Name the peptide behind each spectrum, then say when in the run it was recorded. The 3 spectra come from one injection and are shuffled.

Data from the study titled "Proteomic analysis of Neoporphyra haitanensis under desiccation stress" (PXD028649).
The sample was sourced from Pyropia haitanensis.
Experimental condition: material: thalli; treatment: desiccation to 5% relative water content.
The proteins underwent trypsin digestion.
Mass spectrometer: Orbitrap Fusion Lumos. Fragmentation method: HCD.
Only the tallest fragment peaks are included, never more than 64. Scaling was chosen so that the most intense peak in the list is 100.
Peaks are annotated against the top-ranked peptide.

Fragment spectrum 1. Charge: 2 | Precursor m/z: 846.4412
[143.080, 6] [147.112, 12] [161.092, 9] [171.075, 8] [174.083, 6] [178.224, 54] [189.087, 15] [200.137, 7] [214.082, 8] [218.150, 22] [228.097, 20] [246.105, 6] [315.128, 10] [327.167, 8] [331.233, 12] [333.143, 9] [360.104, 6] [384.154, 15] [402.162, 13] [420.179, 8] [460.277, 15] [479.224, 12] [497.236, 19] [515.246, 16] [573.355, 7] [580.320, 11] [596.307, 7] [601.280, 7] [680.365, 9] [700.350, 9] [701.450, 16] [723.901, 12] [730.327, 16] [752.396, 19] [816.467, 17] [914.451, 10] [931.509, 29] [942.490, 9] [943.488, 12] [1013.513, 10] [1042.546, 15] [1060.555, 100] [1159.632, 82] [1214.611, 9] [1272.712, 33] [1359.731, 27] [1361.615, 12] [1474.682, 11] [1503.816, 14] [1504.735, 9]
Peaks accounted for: 1060.56 (y9), 1159.63 (y10), 1272.71 (y11), 931.51 (y8), 1359.73 (y12), 218.15 (y2), 228.10 (b3-H2O), 752.40 (y14^2+), 816.47 (y7), 515.25 (b6-H2O), 701.45 (y6), 1042.55 (y9-H2O), 189.09 (b2), 460.28 (y4), 1503.82 (y14), 402.16 (b5-H2O), 723.90 (y13^2+), 331.23 (y3), 147.11 (y1), 580.32 (y10^2+), 315.13 (b4-H2O), 680.37 (y12^2+), 333.14 (b4), 161.09 (a2), 1214.61 (b12-H2O), 171.08 (b2-H2O), 420.18 (b5), 573.36 (y5), 360.10 (internal EDD), 246.11 (b3)
Likeliest peptide: STGSSLVEDDKIELAK
Reliability: 0.99
RT (min): 33.5

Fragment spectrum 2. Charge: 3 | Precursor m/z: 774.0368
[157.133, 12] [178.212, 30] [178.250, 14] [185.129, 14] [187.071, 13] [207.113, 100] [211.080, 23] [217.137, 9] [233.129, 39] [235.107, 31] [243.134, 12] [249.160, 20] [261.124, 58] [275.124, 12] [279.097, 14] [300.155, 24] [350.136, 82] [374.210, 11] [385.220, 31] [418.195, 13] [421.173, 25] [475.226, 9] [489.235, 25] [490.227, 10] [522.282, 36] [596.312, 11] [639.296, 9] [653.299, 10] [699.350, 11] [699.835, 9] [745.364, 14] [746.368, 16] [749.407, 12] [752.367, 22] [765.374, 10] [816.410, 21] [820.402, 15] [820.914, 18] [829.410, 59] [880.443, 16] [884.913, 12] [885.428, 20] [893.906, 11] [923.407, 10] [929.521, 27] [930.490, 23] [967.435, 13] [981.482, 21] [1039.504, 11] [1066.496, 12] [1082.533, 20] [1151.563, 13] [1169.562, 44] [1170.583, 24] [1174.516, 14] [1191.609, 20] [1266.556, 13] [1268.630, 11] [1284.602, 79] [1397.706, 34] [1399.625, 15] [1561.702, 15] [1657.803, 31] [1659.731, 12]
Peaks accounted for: 207.11 (a2), 350.14 (b3), 1284.60 (y11), 829.41 (y14^2+), 261.12 (internal PY), 1169.56 (y10), 233.13 (internal PY-CO), 522.28 (y4), 1397.71 (y12), 385.22 (y3), 1657.80 (y14), 235.11 (b2), 421.17 (b4), 489.24 (internal PYID), 300.16 (internal DAL), 981.48 (y8), 885.43 (y15-NH3^2+), 1082.53 (y9), 880.44 (y7), 820.40 (y14-H2O^2+), 279.10 (internal YD), 185.13 (internal AL), 1151.56 (y10-H2O), 187.07 (internal DA), 157.13 (internal AL-CO), 884.91 (y15-H2O^2+), 243.13 (internal LE), 749.41 (y6), 275.12 (internal HH), 699.35 (y12^2+), 374.21 (internal PYI), 923.41 (b8)
Likeliest peptide: AYDALEPYIDSTTMNIHHTK
Reliability: 0.99
RT (min): 40.5

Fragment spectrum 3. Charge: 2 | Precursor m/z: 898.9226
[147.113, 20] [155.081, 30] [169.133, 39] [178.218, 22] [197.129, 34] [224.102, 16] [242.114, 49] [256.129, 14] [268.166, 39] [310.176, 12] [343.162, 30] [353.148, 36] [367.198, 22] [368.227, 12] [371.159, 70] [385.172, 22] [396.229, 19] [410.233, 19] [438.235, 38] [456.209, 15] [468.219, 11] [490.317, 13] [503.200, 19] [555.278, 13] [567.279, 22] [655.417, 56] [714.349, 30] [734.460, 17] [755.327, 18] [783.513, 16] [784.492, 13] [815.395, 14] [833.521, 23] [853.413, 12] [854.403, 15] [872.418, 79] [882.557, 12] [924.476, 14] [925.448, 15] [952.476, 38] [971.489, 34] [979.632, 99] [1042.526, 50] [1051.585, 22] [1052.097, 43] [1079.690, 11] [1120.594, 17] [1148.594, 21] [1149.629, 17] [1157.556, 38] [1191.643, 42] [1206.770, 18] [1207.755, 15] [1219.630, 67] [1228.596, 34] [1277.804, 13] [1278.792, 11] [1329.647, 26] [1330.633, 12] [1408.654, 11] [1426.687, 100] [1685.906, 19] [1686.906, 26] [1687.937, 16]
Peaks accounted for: 1426.69 (y14), 872.42 (y8), 371.16 (b4), 1042.53 (y10), 242.11 (b3), 1157.56 (y11), 438.24 (y4), 353.15 (b4-H2O), 1228.60 (y12), 971.49 (y9), 155.08 (b2), 714.35 (y6), 343.16 (a4), 1329.65 (y13), 567.28 (y5), 385.17 (internal PTAD), 367.20 (y3), 147.11 (y1), 755.33 (b8), 224.10 (b3-H2O), 456.21 (internal PTADA), 854.40 (y8-H2O), 815.40 (y7), 555.28 (internal PTADAV), 310.18 (y2)
Likeliest peptide: PGSEPTADAVGTFEAGYK
Reliability: 0.99
RT (min): 41.1